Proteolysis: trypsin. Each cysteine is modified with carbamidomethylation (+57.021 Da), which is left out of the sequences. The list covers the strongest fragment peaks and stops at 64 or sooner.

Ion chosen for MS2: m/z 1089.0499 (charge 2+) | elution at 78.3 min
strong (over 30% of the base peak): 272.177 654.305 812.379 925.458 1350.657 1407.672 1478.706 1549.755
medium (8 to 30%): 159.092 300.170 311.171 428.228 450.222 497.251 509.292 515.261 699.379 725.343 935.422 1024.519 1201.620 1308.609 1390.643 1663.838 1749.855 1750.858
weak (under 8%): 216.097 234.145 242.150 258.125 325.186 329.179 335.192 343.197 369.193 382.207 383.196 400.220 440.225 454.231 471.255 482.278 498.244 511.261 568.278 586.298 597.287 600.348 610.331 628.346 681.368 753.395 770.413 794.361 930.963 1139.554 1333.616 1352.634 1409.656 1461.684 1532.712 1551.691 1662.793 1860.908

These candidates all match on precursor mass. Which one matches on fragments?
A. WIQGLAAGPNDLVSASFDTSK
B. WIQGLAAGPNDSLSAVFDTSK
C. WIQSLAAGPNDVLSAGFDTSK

Option C. Compare the matched b and y ions: 7 for A, 7 for B and 21 for C.

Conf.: secure
Labelled peaks: y14 = 1407.672, y15 = 1478.706, y13 = 1350.657, y8 = 812.379, y16 = 1549.755, a2 = 272.177, y6 = 654.305, y9 = 925.458, b3 = 428.228, W immonium = 159.092, y7 = 725.343, b2 = 300.170, y18 isotope = 1750.858, b4-H2O = 497.251, y10 = 1024.519, y18 = 1749.855, IQS-H2O internal = 311.171, b4 = 515.261, b6 = 699.379, y14-NH3 = 1390.643, y4 = 450.222, y11 = 1139.554, QS internal = 216.097, b5-H2O = 610.331, y5 = 597.287, a5 = 600.348, y16-NH3 = 1532.712, y3 = 335.192, b6-H2O = 681.368, IQS internal = 329.179, b5 = 628.346, y19-NH3 = 1860.908, QSLA internal = 400.220, IQ internal = 242.150, b7 = 770.413, y2 = 234.145, y19-NH3 2+ = 930.963, y13-NH3 = 1333.616, SLAA internal = 343.197, b7-NH3 = 753.395, y15-NH3 = 1461.684, y8-H2O = 794.361